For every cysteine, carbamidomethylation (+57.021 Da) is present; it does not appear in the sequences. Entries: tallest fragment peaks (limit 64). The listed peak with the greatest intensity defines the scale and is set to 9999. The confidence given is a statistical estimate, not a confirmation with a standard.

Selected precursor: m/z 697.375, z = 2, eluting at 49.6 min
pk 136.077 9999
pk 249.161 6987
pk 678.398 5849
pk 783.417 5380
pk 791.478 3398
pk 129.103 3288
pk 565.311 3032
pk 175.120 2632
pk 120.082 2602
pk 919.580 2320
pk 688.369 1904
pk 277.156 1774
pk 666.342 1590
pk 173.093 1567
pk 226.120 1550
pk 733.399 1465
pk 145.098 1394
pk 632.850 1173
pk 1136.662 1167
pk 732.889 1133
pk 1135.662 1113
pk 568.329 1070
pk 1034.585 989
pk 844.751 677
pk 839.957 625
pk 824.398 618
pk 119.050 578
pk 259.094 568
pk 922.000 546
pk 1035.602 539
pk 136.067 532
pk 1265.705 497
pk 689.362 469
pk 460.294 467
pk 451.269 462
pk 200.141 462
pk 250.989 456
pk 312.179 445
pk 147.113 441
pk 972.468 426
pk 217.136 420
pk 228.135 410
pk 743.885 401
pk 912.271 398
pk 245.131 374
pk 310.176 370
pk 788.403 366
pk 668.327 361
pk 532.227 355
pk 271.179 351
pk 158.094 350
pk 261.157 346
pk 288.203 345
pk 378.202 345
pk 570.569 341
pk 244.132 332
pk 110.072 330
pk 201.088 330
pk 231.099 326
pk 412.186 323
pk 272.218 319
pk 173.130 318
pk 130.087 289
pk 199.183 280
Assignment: EETDKIINYLR
Assignment confidence: 99%
Modifications: none; Elemental formula: C61H100N16O21; Monoisotopic mass: 1392.7249 Da; Bond coverage: 10 of 10; From protein: Nuclear receptor coactivator 5 (NCOA5, Q9HCD5); Residues: 358-368; Taxon: Homo sapiens; Order taken from the database: none
Fragment assignments: y1 175.120, y2 288.203, y3 451.269, y4 565.311, y5 678.398, y6 791.478, y7 919.580, y7++ 460.294, y8 1034.585, y9 1135.662, y9++ 568.329, y10++ 632.850, b2 259.094, y1-NH3 158.094, y2-NH3 271.179, a2 231.099, precursor-H2O++ 688.369, internal-IN-CO 200.141, internal-IN 228.135, internal-DK 244.132, internal-YL-CO 249.161, internal-YL 277.156, Y immonium 136.077, y9 isotope 1136.662

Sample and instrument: The sample was sourced from Homo sapiens. Fragmentation mode: HCD.